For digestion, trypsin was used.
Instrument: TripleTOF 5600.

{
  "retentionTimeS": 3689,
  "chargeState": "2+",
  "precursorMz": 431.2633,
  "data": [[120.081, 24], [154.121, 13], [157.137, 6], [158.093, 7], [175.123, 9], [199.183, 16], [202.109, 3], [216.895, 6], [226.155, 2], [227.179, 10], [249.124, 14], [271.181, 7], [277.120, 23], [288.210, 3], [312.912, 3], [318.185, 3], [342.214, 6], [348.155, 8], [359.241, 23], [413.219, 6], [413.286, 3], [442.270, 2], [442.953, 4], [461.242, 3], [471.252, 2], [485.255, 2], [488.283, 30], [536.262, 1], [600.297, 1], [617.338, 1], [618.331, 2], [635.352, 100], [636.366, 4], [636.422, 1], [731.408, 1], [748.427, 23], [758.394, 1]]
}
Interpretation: LLFEALR - 75%
Peak labels: 359.241 -> y3, 488.283 -> y4, 635.352 -> y5, 318.185 -> y5 2+, 748.427 -> y6, 227.179 -> b2, 158.093 -> y1-NH3, 271.181 -> y2-NH3, 342.214 -> y3-NH3, 471.252 -> y4-NH3, 617.338 -> y5-H2O, 618.331 -> y5-NH3, 731.408 -> y6-NH3, 199.183 -> a2, 249.124 -> internal FE-CO, 277.120 -> internal FE, 348.155 -> internal FEA, 461.242 -> internal LFEA, 120.081 -> immonium F